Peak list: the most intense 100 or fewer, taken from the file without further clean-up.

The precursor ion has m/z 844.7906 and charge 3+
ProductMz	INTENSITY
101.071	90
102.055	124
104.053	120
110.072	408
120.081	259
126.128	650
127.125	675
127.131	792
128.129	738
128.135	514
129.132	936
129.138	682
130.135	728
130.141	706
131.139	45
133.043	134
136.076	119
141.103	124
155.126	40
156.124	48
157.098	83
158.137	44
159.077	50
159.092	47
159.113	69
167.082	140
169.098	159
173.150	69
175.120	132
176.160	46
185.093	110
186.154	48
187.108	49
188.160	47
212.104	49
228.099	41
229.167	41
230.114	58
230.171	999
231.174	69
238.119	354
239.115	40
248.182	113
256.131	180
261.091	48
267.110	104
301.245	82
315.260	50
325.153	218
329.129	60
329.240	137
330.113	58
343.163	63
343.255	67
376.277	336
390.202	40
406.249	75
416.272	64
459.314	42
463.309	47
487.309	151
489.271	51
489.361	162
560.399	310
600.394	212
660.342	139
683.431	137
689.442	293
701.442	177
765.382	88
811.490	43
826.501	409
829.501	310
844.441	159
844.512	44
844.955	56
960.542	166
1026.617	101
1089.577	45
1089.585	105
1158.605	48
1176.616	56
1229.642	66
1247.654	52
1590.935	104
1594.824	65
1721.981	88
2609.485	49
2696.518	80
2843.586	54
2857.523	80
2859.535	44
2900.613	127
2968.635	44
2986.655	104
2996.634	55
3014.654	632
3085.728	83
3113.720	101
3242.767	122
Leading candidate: [TMT6plex]-VSALTQMESAC[Carbamidomethyl]VSIHEALK[TMT6plex] (firm)
Error: +0.3 ppm
Explained intensity: 67%
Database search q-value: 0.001
Measured neutral mass: 2531.350 Da
Residues whose order the peaks leave open: C11-V12, S13-I14
Identified fragments: 376.277 y1+, 489.361 y2+, 560.399 y3+, 689.442 y4+, 826.501 y5+, 1026.617 y7+, 329.240 b1+, 416.272 b2+, 487.309 b3+, 600.394 b4+, 701.442 b5+, 829.501 b6+, 960.542 b7+, 1089.585 b8+, 1176.616 b9+, 1247.654 b10+, 683.431 b5-H2O+, 811.490 b6-H2O+, 1158.605 b9-H2O+, 1229.642 b10-H2O+, 301.245 a1+, 459.314 a3+, 101.071 immonium Q, 102.055 immonium E, 104.053 immonium M, 110.072 immonium H, 133.043 immonium C(cam), 230.171 cleaved tag, 126.128 tag reporter, 127.125 tag reporter, 127.131 tag reporter, 128.129 tag reporter, 128.135 tag reporter, 129.132 tag reporter, 129.138 tag reporter, 130.135 tag reporter, 130.141 tag reporter, 131.139 tag reporter, 231.174 cleaved tag M+1

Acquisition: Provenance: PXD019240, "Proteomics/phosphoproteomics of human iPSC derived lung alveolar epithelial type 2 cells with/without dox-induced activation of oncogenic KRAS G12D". The biological material was derived from Homo sapiens. The sample: strain: iPSC line with NKX2-1 GFP and SFTPC tdTomato reporters; material: iPSC-derived alveolar epithelial type 2 cells; genotype: doxycycline-inducible KRAS G12D in AAVS1; extract: whole proteome; tmt mix: doxycycline vs vehicle. Proteolytic enzyme: trypsin. The instrument was Q Exactive HF-X. Note that fragments of known charge are reported as if singly charged.